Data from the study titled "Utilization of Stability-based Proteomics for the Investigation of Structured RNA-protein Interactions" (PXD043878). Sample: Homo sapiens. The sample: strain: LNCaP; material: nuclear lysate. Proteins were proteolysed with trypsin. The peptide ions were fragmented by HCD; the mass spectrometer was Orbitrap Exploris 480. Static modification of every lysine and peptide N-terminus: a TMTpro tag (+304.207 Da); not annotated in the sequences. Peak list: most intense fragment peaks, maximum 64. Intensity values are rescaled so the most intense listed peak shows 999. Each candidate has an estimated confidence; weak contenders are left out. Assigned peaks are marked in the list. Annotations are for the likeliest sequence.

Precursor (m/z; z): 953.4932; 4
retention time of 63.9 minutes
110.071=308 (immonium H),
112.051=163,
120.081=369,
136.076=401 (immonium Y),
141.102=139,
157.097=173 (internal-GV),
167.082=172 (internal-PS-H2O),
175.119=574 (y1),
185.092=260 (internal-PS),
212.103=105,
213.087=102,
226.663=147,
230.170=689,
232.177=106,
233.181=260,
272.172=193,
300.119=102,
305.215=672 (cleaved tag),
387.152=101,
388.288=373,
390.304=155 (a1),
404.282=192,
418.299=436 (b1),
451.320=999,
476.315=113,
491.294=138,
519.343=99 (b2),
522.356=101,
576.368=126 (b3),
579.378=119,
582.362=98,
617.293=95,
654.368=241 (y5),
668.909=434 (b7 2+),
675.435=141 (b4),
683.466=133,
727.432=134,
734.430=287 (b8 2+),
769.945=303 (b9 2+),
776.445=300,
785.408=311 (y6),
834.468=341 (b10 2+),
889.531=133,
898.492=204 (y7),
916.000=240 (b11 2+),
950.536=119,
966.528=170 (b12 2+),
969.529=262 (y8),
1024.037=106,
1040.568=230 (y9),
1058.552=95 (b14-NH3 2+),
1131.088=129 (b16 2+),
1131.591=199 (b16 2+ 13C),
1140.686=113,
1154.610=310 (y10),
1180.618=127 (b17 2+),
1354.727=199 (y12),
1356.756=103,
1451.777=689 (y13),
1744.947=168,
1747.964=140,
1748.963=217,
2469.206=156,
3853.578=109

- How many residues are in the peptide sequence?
  Number of residues: 30.

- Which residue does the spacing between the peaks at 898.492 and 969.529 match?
  The distance between the peaks is 71.037, which fits the residue mass of alanine (A), 71.037.

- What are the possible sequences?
  LTGVNDKMAEYTNSAGVPSLNAALMHTLQR
Conf.: 90%
Lower-ranked matches: none in contention

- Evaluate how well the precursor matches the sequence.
  Taking 953.5086 as the calculated m/z, the error equals -16.2 ppm.